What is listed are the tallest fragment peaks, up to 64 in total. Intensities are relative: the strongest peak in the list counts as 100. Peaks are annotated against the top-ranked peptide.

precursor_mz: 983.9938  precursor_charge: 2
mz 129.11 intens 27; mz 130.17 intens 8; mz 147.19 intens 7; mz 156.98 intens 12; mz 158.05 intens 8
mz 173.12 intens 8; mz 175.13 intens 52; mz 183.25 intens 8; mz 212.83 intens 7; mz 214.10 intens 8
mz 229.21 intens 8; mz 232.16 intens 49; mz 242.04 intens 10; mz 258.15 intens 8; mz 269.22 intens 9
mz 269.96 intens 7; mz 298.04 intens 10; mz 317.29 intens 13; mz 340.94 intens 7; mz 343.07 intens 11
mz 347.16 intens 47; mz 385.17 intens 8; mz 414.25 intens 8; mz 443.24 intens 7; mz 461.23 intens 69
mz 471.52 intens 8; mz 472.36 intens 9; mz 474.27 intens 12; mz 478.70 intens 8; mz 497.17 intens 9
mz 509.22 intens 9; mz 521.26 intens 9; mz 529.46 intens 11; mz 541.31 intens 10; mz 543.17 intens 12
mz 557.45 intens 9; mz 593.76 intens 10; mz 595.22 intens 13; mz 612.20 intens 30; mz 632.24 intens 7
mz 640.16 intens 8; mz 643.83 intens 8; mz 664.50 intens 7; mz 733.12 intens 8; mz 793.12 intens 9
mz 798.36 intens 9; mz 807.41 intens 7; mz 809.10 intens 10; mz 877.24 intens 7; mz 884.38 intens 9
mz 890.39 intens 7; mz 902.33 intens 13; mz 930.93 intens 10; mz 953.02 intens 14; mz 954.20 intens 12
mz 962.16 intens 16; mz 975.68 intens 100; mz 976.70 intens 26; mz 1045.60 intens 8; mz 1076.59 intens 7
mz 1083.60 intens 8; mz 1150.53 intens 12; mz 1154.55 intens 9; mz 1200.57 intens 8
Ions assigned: {"y1": 175.13, "y3": 317.29, "y1-H2O": 156.98, "y2-NH3": 229.21, "y7-NH3": 798.36, "a1": 129.11, "a5 or y5-NH3": 557.45}
Sequence: RPYAPFMTSTLQQEAAR
How sure: possible, 60%
Could also be: another sequence or form (possible, 40%)
Measured neutral mass: 1965.973 Da

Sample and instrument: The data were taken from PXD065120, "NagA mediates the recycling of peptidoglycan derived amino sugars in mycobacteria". The sample originates from Mycolicibacterium smegmatis. Sample details: material: whole cells; medium: Middlebrook 7H9; time: mid-exponential phase (OD600 0.8); genotype: wild type. The sample was digested using trypsin. Instrument = Orbitrap Fusion. Low-resolution MS/MS; allow 0.5 m/z on fragment masses.